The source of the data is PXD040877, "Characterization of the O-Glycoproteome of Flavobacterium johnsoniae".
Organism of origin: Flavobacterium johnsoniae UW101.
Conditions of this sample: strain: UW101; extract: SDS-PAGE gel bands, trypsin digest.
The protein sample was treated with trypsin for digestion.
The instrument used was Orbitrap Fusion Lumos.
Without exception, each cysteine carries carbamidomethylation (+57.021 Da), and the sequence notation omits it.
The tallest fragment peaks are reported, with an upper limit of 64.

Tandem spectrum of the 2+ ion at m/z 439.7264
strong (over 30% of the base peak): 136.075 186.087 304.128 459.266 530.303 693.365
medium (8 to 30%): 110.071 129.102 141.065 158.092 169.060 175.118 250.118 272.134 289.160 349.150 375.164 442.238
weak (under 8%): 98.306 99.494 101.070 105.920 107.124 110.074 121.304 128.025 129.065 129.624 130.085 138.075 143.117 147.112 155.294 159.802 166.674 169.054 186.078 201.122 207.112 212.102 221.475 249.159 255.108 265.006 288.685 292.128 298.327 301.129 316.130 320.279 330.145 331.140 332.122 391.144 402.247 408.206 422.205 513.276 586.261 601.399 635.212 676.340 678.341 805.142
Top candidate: ANYAGINR 0.99
Calculated mass: 877.4406 Da
Precursor mass error: -2.7 ppm
Share of listed intensity explained: 68%
From protein: RagB/SusD domain protein (Fjoh_3524, A5FE35)
Protein positions: 110-117
Organism: Flavobacterium johnsoniae
Residues the ladder does not order: A1-N2
Fragment assignments:
int(AG-CO) 101.070
int(AG) 129.065
Y immonium 136.075
a2 158.092
b2-NH3 169.060
y1 175.118
b2 186.087
y2-NH3 272.134
y2 289.160
int(YAG) 292.128
b3-H2O 331.140
b3-NH3 332.122
b3 349.150
y3 402.247
y4-NH3 442.238
y4 459.266
y5-NH3 513.276
y5 530.303
y6-NH3 676.340
y6 693.365